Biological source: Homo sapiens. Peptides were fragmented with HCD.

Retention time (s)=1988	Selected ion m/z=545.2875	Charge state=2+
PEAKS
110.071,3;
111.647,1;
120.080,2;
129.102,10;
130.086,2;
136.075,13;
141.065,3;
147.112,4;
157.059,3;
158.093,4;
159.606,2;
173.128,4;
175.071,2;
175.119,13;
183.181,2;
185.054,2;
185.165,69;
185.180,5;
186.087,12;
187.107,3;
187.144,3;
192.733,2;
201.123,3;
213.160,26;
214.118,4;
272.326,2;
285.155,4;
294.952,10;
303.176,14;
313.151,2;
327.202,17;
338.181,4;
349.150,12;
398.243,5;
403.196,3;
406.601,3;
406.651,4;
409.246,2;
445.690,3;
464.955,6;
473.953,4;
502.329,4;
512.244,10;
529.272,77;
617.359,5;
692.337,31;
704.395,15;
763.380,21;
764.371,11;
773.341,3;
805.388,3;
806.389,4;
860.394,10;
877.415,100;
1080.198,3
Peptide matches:
#1 LVNAYPEQR, probability 0.99
Chemical formula: C48H76N14O15
Precursor error: -0.9 ppm
Source protein: Serine-rich single-pass membrane protein 1 (SSMEM1, Q8WWF3)
Annotated peaks:
immonium Y: 136.075
y1-NH3+: 158.093
y1+: 175.119
a2+: 185.165
internal NA: 186.087
b2+: 213.160
internal VN: 214.118
internal VNA: 285.155
y2+: 303.176
b3+: 327.202
internal NAY: 349.150
b4+: 398.243
y4-NH3+: 512.244
y4+: 529.272
y5+: 692.337
y6+: 763.380
y7-NH3+: 860.394
y7+: 877.415